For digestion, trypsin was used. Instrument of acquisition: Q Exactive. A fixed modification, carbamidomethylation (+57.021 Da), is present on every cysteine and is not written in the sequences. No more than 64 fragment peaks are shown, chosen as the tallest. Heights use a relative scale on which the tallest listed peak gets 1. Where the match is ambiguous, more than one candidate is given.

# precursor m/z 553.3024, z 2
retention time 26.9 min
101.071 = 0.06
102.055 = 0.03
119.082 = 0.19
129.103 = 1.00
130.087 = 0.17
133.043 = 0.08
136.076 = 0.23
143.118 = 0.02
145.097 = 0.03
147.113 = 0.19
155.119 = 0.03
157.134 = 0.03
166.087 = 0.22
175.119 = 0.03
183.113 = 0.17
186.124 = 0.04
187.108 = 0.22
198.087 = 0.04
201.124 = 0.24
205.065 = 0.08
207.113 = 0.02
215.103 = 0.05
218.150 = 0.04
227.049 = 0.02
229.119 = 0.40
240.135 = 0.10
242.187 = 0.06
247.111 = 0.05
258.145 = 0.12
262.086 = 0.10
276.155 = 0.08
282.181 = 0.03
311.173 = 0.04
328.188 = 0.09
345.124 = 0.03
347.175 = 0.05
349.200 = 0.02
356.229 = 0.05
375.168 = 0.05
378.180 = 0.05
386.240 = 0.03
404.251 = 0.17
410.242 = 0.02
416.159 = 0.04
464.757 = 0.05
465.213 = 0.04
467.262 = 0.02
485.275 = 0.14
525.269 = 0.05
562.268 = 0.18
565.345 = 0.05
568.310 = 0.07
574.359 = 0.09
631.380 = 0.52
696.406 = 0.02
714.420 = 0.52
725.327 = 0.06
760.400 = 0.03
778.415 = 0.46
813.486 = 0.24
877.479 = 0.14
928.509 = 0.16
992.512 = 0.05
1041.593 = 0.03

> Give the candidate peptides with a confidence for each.
LDVM(ox)GGLKEK 99%

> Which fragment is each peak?
147.113,y1
276.155,y2
404.251,y3
574.359,y5
631.380,y6
778.415,y7
877.479,y8
992.512,y9
229.119,b2
328.188,b3
129.103,y1-H2O
130.087,y1-NH3
258.145,y2-H2O
386.240,y3-H2O
714.420,y7-CH4SO
760.400,y7-H2O
813.486,y8-CH4SO
928.509,y9-CH4SO
525.269,b6-CH4SO
201.124,a2
262.086,int. M(ox)GG
356.229,int. GGLK
375.168,int. M(ox)GGL
102.055,imm(E)

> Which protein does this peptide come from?
Cytoplasmic filament protein A (HMPREF9195_01618, A0AA87TEN0, Treponema medium), residues 65 to 74.

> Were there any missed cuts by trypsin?
Count: 1. Location: after K8.

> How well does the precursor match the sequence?
theoretical_mz=553.2997; error=+4.8 ppm.

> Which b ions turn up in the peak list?
b2 and b3.